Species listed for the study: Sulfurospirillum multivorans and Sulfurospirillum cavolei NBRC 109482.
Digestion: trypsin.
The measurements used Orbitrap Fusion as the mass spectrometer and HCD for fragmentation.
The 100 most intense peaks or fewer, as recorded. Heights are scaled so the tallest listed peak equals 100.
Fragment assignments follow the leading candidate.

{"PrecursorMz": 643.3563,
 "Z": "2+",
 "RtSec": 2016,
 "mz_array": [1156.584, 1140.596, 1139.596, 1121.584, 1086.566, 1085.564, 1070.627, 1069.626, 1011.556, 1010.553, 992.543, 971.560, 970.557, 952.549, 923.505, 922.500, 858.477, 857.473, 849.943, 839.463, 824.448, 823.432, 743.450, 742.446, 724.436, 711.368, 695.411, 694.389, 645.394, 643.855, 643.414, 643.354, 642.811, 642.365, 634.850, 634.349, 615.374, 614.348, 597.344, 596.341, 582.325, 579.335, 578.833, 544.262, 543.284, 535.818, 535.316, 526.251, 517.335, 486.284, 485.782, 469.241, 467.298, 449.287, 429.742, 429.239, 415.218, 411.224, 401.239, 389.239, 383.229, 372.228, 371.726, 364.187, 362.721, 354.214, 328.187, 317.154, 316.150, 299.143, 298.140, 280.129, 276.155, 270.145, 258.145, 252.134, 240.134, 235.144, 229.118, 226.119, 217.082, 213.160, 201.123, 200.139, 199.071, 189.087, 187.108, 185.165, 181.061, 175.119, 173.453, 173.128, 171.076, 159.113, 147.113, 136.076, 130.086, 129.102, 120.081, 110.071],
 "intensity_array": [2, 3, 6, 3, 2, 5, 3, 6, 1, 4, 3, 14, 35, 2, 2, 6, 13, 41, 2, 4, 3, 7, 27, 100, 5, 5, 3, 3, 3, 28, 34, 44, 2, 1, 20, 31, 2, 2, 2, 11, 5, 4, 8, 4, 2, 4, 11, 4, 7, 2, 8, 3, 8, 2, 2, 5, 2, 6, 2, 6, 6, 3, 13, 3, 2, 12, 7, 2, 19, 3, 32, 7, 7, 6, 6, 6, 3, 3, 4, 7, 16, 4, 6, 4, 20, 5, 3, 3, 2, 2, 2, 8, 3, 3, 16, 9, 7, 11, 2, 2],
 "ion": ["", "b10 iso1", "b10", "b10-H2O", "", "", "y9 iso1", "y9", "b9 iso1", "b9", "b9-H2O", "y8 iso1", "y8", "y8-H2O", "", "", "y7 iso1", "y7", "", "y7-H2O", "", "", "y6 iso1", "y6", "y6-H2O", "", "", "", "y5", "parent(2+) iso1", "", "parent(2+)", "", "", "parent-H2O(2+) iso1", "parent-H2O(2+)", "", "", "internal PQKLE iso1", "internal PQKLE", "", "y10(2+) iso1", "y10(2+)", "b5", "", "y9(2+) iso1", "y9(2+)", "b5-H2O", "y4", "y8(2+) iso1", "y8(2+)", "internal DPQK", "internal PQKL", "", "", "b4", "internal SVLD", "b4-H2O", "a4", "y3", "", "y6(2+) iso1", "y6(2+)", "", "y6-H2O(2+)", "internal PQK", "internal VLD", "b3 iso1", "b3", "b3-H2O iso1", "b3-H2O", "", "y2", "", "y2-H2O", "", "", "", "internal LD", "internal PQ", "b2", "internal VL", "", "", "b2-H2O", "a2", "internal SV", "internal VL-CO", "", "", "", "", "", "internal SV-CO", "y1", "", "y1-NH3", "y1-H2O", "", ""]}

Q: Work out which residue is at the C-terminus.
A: Lysine, K.

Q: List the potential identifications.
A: ESVLDPQKLEK
Match confidence: secure, 99%
Apparently also in the isolation window: SLYVETNFGKK, charge 2, m/z 643.34; its peaks: 201.123 -> b2, 364.187 -> b3, 694.389 -> y6, 823.432 -> y7, 922.500 -> y8, 1085.564 -> y9